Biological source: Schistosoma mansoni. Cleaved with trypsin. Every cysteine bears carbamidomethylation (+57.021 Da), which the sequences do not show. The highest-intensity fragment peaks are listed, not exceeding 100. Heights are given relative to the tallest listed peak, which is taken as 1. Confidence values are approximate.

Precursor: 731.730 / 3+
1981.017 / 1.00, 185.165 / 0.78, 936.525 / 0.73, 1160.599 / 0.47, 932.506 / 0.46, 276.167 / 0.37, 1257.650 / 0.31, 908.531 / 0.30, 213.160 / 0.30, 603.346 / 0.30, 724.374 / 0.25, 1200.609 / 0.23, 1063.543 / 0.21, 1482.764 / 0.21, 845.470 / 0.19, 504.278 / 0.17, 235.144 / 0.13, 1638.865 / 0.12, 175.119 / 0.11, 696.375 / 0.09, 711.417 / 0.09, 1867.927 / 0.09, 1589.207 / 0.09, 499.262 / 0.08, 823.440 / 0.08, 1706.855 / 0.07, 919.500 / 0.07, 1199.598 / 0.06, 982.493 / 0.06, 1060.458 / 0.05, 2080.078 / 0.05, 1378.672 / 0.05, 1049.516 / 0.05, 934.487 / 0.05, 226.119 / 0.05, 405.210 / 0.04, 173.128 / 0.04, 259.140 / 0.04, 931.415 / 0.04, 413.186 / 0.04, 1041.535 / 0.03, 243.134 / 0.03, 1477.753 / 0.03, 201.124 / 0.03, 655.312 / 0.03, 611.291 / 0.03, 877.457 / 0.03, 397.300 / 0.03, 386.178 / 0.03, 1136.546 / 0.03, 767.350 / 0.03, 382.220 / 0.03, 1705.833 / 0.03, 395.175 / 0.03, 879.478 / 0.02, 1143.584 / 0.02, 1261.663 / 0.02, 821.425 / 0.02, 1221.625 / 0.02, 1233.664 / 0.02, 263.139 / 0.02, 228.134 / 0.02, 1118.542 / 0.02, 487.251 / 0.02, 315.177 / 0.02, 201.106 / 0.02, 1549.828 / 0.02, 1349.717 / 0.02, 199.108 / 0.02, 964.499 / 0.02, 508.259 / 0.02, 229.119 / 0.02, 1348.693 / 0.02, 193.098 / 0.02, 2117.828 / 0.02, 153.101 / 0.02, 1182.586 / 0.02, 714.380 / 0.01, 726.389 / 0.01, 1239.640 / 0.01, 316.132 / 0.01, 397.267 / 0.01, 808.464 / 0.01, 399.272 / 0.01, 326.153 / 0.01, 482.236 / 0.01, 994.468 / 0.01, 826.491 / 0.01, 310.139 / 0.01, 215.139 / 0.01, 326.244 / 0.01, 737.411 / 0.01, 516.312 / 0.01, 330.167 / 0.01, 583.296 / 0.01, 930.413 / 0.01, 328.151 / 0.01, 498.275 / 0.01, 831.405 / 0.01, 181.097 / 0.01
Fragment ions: 173.128 internal-SI-CO; 175.119 y1; 185.165 a2; 201.124 internal-SI; 213.160 b2; 215.139 internal-IE-CO; 226.119 internal-PQ; 228.134 internal-LN; 229.119 internal-EV; 243.134 internal-IE; 259.140 y2-NH3; 276.167 y2; 316.132 internal-PMS; 326.153 internal-PPM; 326.244 b3; 330.167 internal-SIE; 382.220 internal-RPQ; 386.178 internal-NDR; 405.210 y3; 413.186 internal-PPMS; 487.251 y4-NH3; 499.262 internal-LNDR; 504.278 y4; 603.346 y5; 655.312 internal-PPMSIE; 711.417 b6; 714.380 y6-H2O; 808.464 b7; 845.470 y7; 877.457 y15²⁺; 908.531 a8; 919.500 b8-NH3; 932.506 y8; 936.525 b8; 982.493 y17-NH3²⁺; 1063.543 y9; 1160.599 y10; 1239.640 y11-H2O; 1257.650 y11; 1261.663 b11; 1348.693 b12; 1482.764 y13; 1638.865 y14; 1867.927 y16; 1981.017 y17; 2080.078 y18
Peptide matches:
1. LVLNDRPQPPMSIEVVETR: 99%
Modifications: none | Calculated mass: 2192.1623 Da | Share of listed intensity explained: 78% | Backbone bonds with an ion: 17 of 18 | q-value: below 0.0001 | From protein: Titin (A0A5K4F423) | Protein positions: 3292-3310 | Taxon: Schistosoma mansoni | Residues whose order the peaks leave open: I13-E14